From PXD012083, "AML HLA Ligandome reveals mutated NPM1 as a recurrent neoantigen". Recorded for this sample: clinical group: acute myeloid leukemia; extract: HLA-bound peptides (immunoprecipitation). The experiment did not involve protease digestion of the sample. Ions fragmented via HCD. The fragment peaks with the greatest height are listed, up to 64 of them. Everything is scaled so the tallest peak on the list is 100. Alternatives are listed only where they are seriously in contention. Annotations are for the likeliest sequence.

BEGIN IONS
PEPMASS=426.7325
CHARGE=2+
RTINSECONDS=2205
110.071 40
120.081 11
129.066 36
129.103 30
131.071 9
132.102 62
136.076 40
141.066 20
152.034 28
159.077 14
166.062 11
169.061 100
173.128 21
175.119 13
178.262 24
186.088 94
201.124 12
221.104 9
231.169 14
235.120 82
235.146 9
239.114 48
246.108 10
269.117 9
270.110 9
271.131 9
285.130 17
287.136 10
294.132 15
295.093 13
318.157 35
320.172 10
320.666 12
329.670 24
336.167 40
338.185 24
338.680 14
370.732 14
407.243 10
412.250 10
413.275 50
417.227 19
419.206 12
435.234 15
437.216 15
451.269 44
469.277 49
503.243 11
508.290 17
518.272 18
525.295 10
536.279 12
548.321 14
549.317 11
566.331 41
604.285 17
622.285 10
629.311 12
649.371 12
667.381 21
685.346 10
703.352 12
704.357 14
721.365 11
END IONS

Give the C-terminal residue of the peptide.
Leucine or isoleucine, i.e. L/I.

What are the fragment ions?
169.061 -> b2-NH3; 186.088 -> b2; 132.102 -> y1; 469.277 -> y4; 451.269 -> y4-H2O; 566.331 -> y5; 110.071 -> H immonium; 336.167 -> int. TPH; 318.157 -> int. TPH-H2O; 338.185 -> int. HTV; 667.381 -> y6; 604.285 -> b6-H2O; 435.234 -> int. PHTV; 437.216 -> int. TPHT; 548.321 -> y5-H2O; 231.169 -> y2; 703.352 -> b7-H2O; 649.371 -> y6-H2O; 721.365 -> b7; 503.243 -> b5-H2O; 287.136 -> b3; 320.172 -> int. HTV-H2O; 235.146 -> y4++; 270.110 -> b3-NH3

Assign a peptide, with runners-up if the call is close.
GQTPHTVI - 0.99